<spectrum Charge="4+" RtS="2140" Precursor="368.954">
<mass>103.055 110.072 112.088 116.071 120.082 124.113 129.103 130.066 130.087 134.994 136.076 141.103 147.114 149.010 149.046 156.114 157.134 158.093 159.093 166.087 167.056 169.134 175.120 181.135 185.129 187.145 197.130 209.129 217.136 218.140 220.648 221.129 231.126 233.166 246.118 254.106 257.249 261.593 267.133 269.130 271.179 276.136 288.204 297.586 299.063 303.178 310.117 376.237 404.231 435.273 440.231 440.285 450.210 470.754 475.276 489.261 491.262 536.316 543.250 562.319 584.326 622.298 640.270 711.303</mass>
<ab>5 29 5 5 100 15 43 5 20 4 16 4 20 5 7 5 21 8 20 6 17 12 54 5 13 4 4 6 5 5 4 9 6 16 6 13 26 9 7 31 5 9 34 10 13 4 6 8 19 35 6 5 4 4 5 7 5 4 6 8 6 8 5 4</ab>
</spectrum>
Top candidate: IASDKHGDLTFIR
Confidence: good
Runners-up: -
Mods: none
Elemental formula: C65H105N19O20
Monoisotopic mass: 1471.7783 Da
Intensity explained: 40%
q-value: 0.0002
Order not shown by the fragments: I1-A2, S3-L9
Identified fragments:
110.072  imm. H
112.088  imm. R-NH3
120.082  imm. F
157.134  a_2
158.093  y_1-NH3
175.120  y_1
185.129  b_2
218.140  y_3^2+
271.179  y_2-NH3
288.204  y_2
310.117  internal-HGD
435.273  y_3
470.754  y_8-H2O^2+
536.316  y_4

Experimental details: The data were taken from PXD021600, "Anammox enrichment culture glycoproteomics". The study covers Candidatus Kuenenia stuttgartensis and Candidatus Brocadia sapporoensis. Sample conditions: material: enrichment culture biomass. Cleaved with trypsin. Fragmentation was carried out by HCD, with Q Exactive as the instrument.